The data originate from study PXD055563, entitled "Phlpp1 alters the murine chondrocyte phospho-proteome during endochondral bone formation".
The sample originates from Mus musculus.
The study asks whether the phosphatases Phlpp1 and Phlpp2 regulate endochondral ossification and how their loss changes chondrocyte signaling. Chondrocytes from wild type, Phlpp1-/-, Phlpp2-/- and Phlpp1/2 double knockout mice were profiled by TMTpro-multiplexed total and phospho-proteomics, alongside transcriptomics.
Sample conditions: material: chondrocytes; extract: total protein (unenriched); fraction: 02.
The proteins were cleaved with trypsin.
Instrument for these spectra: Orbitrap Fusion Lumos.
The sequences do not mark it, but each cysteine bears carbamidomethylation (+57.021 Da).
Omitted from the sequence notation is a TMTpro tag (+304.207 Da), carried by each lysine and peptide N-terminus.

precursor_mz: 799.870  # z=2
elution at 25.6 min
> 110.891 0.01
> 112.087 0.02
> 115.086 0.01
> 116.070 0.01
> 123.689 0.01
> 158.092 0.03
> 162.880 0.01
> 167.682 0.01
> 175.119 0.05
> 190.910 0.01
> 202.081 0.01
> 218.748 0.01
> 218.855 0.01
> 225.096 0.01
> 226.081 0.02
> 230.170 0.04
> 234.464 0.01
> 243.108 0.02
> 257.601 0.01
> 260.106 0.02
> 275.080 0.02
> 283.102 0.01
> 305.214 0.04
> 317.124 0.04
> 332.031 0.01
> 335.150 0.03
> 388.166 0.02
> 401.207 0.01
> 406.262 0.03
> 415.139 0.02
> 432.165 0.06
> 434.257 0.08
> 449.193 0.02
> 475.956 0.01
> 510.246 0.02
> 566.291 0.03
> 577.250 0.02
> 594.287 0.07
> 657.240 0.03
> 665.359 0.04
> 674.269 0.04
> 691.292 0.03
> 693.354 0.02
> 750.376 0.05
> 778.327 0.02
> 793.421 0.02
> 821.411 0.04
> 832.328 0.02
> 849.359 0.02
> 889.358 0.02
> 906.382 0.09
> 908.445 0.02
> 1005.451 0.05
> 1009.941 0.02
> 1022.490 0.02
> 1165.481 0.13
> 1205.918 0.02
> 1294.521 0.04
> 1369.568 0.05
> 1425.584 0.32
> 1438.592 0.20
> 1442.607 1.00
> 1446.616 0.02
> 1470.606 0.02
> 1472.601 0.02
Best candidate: ECVGASNQNCR (almost certain, 99%)
Modified residues: only the fixed ones; Chemical formula: C55[13C]7H104N20[15N]2O23S2; Monoisotopic mass: 1597.7262 Da; Bonds covered: 10 of 10; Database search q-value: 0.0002; Source protein: Acetyl-coenzyme A transporter 1 (Slc33a1, Q99J27); Residues: 479-489
Peak labels: 112.087 [immonium R-17], 158.092 [y1-17], 175.119 [y1], 305.214 [tag ion], 335.150 [y2], 388.166 [internal-CVGA], 406.262 [a1], 432.165 [y3-17], 434.257 [b1], 449.193 [y3], 566.291 [a2], 577.250 [y4], 594.287 [b2], 665.359 [a3], 674.269 [y5-17], 691.292 [y5], 693.354 [b3], 750.376 [b4], 778.327 [y6], 793.421 [a5], 821.411 [b5], 832.328 [y7-17], 849.359 [y7], 889.358 [y8-17], 906.382 [y8], 908.445 [b6], 1005.451 [y9], 1022.490 [b7], 1165.481 [y10]